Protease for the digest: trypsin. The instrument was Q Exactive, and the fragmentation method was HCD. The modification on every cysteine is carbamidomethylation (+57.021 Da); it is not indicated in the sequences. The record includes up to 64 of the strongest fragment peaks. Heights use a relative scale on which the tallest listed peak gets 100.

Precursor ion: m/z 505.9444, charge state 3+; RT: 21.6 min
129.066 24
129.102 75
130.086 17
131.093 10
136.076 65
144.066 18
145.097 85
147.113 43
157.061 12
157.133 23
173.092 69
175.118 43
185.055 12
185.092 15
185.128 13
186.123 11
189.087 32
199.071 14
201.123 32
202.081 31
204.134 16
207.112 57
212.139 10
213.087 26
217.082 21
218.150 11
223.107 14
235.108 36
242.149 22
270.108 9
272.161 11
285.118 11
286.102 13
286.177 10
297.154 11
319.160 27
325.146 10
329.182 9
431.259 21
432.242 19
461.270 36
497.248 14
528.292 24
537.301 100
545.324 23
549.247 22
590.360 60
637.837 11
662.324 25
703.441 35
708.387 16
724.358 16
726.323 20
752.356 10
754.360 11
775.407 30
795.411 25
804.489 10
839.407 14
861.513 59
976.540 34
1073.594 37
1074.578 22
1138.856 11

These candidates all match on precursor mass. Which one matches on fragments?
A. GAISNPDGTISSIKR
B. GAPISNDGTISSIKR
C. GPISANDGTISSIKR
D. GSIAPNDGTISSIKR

Answer: A (GAISNPDGTISSIKR). The matched b and y ions number 13 for A, 8 for B, 7 for C and 8 for D.

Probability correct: 99%
Explained peaks: y10^2+ = 537.301; y5 = 590.360; y8 = 861.513; y1 = 175.118; y10 = 1073.594; y6 = 703.441; y9 = 976.540; b2 = 129.066; y10-18^2+ = 528.292; b3 = 242.149; y8^2+ = 431.259; y12^2+ = 637.837; internal AIS = 272.161; y7 = 804.489; internal PDG = 270.108; b4 = 329.182